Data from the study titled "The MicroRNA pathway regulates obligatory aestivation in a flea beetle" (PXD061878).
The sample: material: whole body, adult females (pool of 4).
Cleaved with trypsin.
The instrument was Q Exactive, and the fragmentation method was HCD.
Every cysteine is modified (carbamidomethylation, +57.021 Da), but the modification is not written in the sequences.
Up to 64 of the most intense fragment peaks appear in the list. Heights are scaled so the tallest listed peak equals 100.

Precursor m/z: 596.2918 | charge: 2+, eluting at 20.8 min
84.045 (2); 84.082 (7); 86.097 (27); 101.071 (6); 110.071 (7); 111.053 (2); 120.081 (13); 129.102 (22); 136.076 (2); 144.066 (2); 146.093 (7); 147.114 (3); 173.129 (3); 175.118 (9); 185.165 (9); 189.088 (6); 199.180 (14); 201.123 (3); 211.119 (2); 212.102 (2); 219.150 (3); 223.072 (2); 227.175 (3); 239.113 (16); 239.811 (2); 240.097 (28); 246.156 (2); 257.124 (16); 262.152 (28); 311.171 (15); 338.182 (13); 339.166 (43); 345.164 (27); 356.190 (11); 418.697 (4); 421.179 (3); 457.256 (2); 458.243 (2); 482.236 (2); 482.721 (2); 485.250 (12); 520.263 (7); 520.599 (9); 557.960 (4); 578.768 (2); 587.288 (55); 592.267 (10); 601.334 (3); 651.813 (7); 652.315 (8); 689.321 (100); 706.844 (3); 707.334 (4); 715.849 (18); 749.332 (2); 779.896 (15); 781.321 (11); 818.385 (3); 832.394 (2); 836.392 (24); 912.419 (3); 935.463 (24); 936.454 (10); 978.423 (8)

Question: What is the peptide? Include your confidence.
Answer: QQVFPGGTDSR (confidence 99%)

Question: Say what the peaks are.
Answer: Imm-Q-NH3 at 84.05, a1 at 101.07, Imm-F at 120.08, y1 at 175.12, int. PGG at 212.10, b2-H2O at 239.11, b2-NH3 at 240.10, b2 at 257.12, y2 at 262.15, b3-H2O at 338.18, b3-NH3 at 339.17, y7^2+ at 345.16, b3 at 356.19, y8^2+ at 418.70, b4-H2O at 485.25, prec-H2O^2+ at 587.29, y6 at 592.27, y7 at 689.32, y8-H2O at 818.39, y8 at 836.39, b9-H2O at 912.42, y9 at 935.46

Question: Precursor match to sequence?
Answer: Referenced to the computed m/z of 596.2913, the error is +0.9 ppm.

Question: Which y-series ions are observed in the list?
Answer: y1, y2, y6, y7, y8 and y9.